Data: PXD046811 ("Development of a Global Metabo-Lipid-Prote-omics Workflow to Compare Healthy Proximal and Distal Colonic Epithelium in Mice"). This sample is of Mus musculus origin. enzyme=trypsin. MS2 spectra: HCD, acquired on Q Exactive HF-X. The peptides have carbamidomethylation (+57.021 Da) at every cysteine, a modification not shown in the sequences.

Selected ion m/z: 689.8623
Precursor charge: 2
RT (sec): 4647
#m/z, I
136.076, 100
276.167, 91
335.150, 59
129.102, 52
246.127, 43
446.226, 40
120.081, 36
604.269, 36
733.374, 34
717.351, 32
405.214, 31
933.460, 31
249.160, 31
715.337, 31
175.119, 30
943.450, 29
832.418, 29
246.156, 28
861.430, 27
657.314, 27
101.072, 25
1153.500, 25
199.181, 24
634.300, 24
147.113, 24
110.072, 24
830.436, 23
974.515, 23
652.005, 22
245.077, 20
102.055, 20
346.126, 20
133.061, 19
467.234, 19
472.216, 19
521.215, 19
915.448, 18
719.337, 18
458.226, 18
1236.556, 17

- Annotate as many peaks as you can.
  175.12 (y1) | 335.15 (y2) | 521.22 (y4) | 634.30 (y5) | 733.37 (y6) | 861.43 (y7) | 974.52 (y8) | 405.21 (b3) | 249.16 (a2) | 101.07 (Q immonium) | 136.08 (Y immonium)

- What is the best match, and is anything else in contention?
  IYQLQVLAN[Deamidated]CR (0.99)

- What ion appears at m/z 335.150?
  You are looking at y2 at m/z 335.150, which corresponds to the last 2 residues (CR), charge 1+.